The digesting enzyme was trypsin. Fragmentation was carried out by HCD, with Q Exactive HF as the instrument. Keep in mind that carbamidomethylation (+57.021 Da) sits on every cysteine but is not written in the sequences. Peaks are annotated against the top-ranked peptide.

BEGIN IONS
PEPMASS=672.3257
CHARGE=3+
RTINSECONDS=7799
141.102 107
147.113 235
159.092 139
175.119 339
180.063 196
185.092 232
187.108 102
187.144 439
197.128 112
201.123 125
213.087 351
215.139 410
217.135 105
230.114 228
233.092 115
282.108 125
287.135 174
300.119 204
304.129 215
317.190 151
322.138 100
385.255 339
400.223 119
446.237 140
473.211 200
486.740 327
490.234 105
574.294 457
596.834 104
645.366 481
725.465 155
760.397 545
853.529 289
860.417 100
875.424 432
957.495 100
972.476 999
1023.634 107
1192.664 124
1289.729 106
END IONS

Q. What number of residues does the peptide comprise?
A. Residues: 18.

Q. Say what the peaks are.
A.
y1: 175.119
SV internal: 187.108
TL-CO internal: 187.144
TL-H2O internal: 197.128
b2-NH3: 213.087
TL internal: 215.139
b2: 230.114
PDS-H2O internal: 282.108
PDS internal: 300.119
y3: 317.190
y4: 446.237
b4-NH3: 473.211
y9++: 486.740
b4: 490.234
y5: 574.294
y7: 760.397
y8: 875.424
y9: 972.476

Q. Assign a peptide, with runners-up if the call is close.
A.
* QTLM[+15.9949]FSATFPDSVQEAAR [99%]

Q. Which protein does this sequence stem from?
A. ATP-dependent RNA helicase glh-1 (glh-1, P34689, Caenorhabditis elegans), residues 530 to 547; the same sequence is also encoded elsewhere (other genes: 1).

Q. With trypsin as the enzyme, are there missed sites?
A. Missed sites: 0.